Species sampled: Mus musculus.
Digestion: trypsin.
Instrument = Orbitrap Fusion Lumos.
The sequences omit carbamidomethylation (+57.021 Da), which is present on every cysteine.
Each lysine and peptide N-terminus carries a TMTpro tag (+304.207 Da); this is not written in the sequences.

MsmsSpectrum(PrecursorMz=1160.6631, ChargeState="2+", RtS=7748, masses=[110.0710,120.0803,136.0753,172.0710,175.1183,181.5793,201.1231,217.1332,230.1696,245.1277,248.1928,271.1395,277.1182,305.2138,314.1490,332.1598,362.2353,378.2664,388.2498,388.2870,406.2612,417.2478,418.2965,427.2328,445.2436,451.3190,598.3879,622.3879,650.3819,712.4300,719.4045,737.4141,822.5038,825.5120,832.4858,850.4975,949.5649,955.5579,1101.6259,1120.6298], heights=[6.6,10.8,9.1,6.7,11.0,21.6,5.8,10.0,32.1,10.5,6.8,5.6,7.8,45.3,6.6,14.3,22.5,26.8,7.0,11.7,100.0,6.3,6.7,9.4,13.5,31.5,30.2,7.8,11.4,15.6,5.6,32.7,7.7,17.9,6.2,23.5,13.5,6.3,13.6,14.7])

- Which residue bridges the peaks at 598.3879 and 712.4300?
  The gap amounts to 114.0421; the matching residue is asparagine (N) at residue mass 114.0429.

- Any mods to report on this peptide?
  No modification to report.

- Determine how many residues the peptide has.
  Residue count: 15.

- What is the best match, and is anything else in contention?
  1. TPFSLVGNVFELNFK	99%

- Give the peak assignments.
  451.3190 = y1, 598.3879 = y2, 712.4300 = y3, 825.5120 = y4, 1101.6259 = y6, 406.2612 = b1, 650.3819 = b3, 737.4141 = b4, 850.4975 = b5, 949.5649 = b6, 1120.6298 = b8, 719.4045 = b4-H2O, 832.4858 = b5-H2O, 378.2664 = a1, 622.3879 = a3, 822.5038 = a5, 172.0710 = internal GN, 201.1231 = internal SL, 217.1332 = internal PF-CO, 245.1277 = internal PF, 271.1395 = internal VGN, 277.1182 = internal FE, 314.1490 = internal PFS-H2O, 332.1598 = internal PFS, 445.2436 = internal PFSL, 120.0803 = Imm-F, 305.2138 = whole tag

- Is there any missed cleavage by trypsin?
  None were missed.

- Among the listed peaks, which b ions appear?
  b1, b3, b4, b5, b6 and b8.

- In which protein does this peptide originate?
  Dolichyl-diphosphooligosaccharide--protein glycosyltransferase subunit 2 (Rpn2, Q9DBG6), residues 323 to 337.

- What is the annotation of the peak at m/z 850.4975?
  The peak at m/z 850.4975 is assigned to b5, which represents the first 5 residues (TPFSL), charge 1+.